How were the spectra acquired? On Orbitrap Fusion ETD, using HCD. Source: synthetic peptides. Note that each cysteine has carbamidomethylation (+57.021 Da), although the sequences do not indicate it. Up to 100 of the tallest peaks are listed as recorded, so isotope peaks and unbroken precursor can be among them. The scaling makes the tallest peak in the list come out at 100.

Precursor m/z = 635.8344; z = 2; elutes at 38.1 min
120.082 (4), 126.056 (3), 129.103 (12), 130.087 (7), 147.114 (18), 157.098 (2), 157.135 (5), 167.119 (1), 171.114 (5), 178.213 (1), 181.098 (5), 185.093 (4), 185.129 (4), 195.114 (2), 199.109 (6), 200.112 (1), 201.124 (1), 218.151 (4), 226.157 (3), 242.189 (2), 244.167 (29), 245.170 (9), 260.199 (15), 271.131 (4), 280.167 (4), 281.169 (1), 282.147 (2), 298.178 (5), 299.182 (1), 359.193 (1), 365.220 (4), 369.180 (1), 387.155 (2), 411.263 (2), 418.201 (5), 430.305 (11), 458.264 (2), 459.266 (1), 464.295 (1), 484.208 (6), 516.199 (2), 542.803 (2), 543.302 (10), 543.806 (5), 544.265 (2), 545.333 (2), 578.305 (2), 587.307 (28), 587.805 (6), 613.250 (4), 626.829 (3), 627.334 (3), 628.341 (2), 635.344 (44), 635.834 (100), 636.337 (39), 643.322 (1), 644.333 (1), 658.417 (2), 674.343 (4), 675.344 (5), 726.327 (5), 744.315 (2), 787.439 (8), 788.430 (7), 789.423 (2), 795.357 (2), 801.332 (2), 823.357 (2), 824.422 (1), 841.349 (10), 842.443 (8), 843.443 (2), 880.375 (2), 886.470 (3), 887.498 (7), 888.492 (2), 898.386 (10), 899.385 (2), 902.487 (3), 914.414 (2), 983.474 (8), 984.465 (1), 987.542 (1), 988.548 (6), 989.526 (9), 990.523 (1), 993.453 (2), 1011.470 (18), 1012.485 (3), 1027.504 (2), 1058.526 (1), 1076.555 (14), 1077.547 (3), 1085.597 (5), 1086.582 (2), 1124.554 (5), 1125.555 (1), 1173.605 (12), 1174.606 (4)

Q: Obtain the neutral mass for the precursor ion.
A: With 1.00728 as the proton mass, (m/z − 1.00728) × 2 = 1269.654 Da.

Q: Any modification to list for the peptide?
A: None.

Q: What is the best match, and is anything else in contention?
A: PPSSDELDGIIK
Conf.: 0.99
Alternatives: none close

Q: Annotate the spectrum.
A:
635.834  precursor++
636.337  precursor++ M+1
587.307  y11++
1011.470  b10
147.114  y1
260.199  y2
1076.555  y10
1173.605  y11
129.103  y1-H2O
430.305  y4
898.386  b9
989.526  y9
983.474  a10
130.087  y1-NH3
484.208  b5
587.805  y11++ M+1
1124.554  b11
171.114  GI internal
613.250  b6
1174.606  y11 M+1
185.093  PS internal
1012.485  b10 M+1
1077.547  y10 M+1
626.829  precursor-H2O++
902.487  y8
627.334  precursor-H2O++ M+1
993.453  b10-H2O
545.333  y5
242.189  y2-H2O
880.375  b9-H2O
823.357  b8-H2O
282.147  b3
899.385  b9 M+1
578.305  y11-H2O++
658.417  y6
516.199  PSSDE internal
387.155  PSSD internal
157.098  PS-CO internal
195.114  b2
990.523  y9 M+1
369.180  b4
1125.555  b11 M+1
167.119  a2
984.465  a10 M+1

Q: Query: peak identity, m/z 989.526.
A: The signal at m/z 989.526 is annotated y9: the last 9 residues (SDELDGIIK), charge 1+.

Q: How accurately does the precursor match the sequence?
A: The calculated m/z is 635.8299, so the error is +7.1 ppm.